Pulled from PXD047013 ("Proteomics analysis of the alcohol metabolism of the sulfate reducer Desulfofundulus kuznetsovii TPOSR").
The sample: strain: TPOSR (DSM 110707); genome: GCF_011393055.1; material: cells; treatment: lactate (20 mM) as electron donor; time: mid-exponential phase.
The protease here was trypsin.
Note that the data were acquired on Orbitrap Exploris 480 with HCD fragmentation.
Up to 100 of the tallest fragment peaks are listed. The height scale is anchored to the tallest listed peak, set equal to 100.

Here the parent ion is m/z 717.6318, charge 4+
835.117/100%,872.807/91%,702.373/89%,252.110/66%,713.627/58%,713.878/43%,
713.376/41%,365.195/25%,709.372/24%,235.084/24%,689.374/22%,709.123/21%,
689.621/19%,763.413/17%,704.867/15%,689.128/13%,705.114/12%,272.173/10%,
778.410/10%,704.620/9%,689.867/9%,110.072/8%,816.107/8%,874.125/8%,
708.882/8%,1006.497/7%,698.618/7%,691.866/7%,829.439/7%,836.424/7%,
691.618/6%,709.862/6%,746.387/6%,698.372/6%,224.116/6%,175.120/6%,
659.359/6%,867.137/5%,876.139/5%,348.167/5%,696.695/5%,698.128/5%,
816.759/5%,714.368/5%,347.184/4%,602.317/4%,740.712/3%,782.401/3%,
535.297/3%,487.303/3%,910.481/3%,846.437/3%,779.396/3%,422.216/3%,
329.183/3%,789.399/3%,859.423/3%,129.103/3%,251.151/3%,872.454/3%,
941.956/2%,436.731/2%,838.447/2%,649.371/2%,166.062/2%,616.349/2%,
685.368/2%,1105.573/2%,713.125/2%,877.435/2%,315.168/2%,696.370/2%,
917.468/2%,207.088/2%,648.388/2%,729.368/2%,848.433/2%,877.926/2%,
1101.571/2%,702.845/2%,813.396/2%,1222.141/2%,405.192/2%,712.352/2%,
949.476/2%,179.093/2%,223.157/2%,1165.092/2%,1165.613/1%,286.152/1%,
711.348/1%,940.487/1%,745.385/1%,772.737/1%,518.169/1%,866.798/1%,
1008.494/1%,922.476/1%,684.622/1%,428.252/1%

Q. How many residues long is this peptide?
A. Peptide length = 25 residues.

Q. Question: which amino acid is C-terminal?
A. Arginine, written R.

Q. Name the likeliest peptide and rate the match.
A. NHLGLIDERAGKGPIYMRTEEAIQR (0.99)

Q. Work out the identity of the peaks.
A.
  835.12 y22+++
  872.81 y23+++
  702.37 y18+++
  252.11 b2
  713.63 precursor-NH3++++ 13C
  713.88 precursor-NH3++++ 13C2
  713.38 precursor-NH3++++
  365.20 b3
  235.08 b2-NH3
  763.41 b7
  778.41 y20+++
  110.07 H immonium
  816.11 y21+++
  746.39 b7-NH3
  224.12 a2
  175.12 y1
  659.36 y17+++
  348.17 b3-NH3
  347.18 b3-H2O
  740.71 y19+++
  782.40 y13++
  535.30 b5
  487.30 y4
  910.48 y16++
  846.44 y7
  422.22 b4
  251.15 HL internal
  616.35 y5
  713.13 precursor-H2O++++
  696.37 y11-H2O++
  648.39 b6
  1101.57 b10-H2O
  405.19 b4-NH3
  223.16 HL-CO internal
  286.15 y2-NH3
  745.39 y6

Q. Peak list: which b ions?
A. b2, b3, b4, b5, b6 and b7.

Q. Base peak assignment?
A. m/z: 835.117 | Ion: y22+++ | Description: the last 22 residues (GLIDERAGKGPIYMRTEEAIQR), charge 3+

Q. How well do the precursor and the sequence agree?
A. We calculate m/z 717.6291, so the error is +3.8 ppm.

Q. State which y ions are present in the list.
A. y1, y4, y5, y6, y7, y13, y16, y17, y18, y19, y20, y21, y22 and y23.